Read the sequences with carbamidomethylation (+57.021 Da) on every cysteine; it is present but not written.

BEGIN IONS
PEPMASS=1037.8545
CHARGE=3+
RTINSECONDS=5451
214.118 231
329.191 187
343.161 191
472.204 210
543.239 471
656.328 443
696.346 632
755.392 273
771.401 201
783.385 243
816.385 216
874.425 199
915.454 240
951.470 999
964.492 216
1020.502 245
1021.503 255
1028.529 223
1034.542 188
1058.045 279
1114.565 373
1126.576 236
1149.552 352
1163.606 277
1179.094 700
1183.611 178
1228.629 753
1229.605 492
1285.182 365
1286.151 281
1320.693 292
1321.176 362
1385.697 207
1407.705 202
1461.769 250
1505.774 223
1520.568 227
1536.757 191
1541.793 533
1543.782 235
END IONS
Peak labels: y6 = 696.346; y7 +S = 783.385; y9 +PA = 951.470; y14 = 1541.793; y14^2 = 771.401; y17^2 +ETR = 964.492; y20^2 +NSV = 1114.565; y21^2 +E = 1179.094; y22^2 +V = 1228.629; y23^2 +L = 1285.182; y24^2 +A = 1320.693; b3 +GGV = 214.118; b4 +E = 343.161; b5 +E = 472.204; b6 +A = 543.239; b7 +L = 656.328; b8 +V = 755.392; b17-NH3^2 = 874.425
Best match: GGVEEALVENSVETRPPPWLPASPGHSLW (prob. 90%)
PTMs: none
Formula: C141H211N37O43
Precursor mass error: -1.4 ppm
Taxon: Homo sapiens
Neutral mass: 3110.542 Da

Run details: The biological material was derived from Homo sapiens. Experimental condition: material: lung tissue; clinical group: lung adenocarcinoma tumor; method: nanoLC-MS/MS, Q Exactive Plus, data-dependent, label-free. The fragments were produced by HCD.